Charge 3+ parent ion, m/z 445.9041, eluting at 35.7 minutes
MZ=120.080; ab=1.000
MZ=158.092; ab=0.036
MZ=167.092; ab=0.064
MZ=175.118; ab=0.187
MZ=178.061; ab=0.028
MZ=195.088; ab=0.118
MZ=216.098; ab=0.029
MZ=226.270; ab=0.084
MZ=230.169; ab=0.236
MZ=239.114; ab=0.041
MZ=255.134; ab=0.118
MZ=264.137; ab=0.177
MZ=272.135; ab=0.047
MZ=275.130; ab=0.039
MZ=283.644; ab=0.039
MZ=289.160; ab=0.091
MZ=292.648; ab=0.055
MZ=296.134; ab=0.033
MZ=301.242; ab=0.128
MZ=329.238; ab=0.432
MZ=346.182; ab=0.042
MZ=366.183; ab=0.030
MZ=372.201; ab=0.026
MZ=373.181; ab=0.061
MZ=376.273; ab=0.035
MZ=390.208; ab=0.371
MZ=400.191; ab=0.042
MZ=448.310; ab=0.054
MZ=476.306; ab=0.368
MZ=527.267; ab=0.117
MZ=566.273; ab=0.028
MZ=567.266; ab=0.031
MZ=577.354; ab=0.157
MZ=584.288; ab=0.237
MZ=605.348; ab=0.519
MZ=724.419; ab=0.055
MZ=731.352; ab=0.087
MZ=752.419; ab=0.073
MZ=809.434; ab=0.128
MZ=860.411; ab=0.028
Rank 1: [TMT6plex]-VFEFGHTNR - 99%
Mods: a TMT 6/10/11-plex tag on the N-terminus
Error: -2.2 ppm
Backbone bonds with an ion: 8 of 8
Measured neutral mass: 1334.690 Da
Order not fixed by the main ion series: none
Assigned peaks:
175.118 → y1 +R
289.160 → y2 +N
390.208 → y3 +T
527.267 → y4 +H
264.137 → y4^2
584.288 → y5 +G
292.648 → y5^2
731.352 → y6 +F
366.183 → y6^2
329.238 → b1 +[TMT6plex]-V
476.306 → b2 +F
605.348 → b3 +E
752.419 → b4 +F
809.434 → b5 +G
158.092 → y1-17
272.135 → y2-17
372.201 → y3-18
373.181 → y3-17
255.134 → y4-18^2
566.273 → y5-18
567.266 → y5-17
283.644 → y5-18^2
301.242 → a1
448.310 → a2
577.354 → a3
724.419 → a4
167.092 → GH-28 internal
195.088 → GH internal
216.098 → TN internal
239.114 → HT internal
296.134 → GHT internal
120.080 → imm F
230.169 → whole tag

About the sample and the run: Organism(s): Homo sapiens. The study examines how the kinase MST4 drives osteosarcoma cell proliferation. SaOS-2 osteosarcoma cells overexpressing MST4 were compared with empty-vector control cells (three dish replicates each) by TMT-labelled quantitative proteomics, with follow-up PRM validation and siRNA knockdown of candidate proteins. Recorded for this sample: strain: SaOS-2; material: osteosarcoma cells; tmt mix: MST4 overexpression and empty vector control, three replicates each. Enzyme: trypsin. Tandem mass spectra were obtained on Orbitrap Fusion by means of HCD fragmentation.